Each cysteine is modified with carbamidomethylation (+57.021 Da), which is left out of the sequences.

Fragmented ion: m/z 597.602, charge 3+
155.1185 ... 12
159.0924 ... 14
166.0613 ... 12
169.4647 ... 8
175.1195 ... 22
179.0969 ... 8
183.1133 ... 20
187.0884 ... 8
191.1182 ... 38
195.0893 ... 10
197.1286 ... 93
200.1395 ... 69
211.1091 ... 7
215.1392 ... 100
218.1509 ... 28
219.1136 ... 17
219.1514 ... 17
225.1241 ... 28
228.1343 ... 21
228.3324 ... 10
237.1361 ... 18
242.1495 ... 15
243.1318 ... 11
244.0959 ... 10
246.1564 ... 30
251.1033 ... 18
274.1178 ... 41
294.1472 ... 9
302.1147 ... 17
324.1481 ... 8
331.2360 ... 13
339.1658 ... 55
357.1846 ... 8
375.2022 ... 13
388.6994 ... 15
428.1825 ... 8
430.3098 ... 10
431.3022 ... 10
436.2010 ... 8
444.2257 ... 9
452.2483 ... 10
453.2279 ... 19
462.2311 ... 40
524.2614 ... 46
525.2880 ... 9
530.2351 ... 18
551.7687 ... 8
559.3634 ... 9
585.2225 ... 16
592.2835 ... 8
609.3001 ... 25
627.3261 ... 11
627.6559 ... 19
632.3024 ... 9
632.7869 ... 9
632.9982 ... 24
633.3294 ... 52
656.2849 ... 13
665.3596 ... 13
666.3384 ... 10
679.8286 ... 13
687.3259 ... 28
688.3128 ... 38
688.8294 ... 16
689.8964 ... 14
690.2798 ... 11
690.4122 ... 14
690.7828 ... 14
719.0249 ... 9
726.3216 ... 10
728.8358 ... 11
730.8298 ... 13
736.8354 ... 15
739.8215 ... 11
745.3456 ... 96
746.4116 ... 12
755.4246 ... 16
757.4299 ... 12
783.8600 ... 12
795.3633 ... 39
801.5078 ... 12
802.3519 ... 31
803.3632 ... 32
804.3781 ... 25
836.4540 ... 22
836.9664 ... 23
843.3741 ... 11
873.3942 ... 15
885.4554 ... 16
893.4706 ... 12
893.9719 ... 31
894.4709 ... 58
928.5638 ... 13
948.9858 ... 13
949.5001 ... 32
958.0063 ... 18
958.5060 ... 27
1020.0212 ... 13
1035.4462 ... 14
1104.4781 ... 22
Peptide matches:
- DWNGRTSTADYAMFR | 0.99
Modifications: none; Molecular formula: C77H111N23O25S; Theoretical neutral mass: 1789.7842 Da; Intensity explained: 20%; Bond coverage: 8 of 14; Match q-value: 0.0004; Source protein: Fibrinogen gamma chain (Fgg, Q8VCM7); Measured neutral mass: 1789.784 Da; Stretches of unproven order: D1-W2, G4-T8, M13-F14
Peaks accounted for:
159.0924: immonium W
175.1195: y(1)+
274.1178: a(2)+
302.1147: b(2)+
436.2010: y(3)-NH3+
453.2279: y(3)+
524.2614: y(4)+
687.3259: y(5)+
688.3128: y(12)++
736.8354: y(13)-NH3++
745.3456: y(13)++
802.3519: y(6)+
873.3942: y(7)+
1104.4781: b(10)+

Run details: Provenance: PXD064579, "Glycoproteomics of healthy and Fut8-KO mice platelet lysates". Material from Mus musculus was analysed. Sample details: material: platelet lysate; extract: HILIC glycopeptide enrichment of tryptic peptides. Protease for the digest: trypsin. How were the spectra acquired? On Orbitrap Exploris 480, using HCD.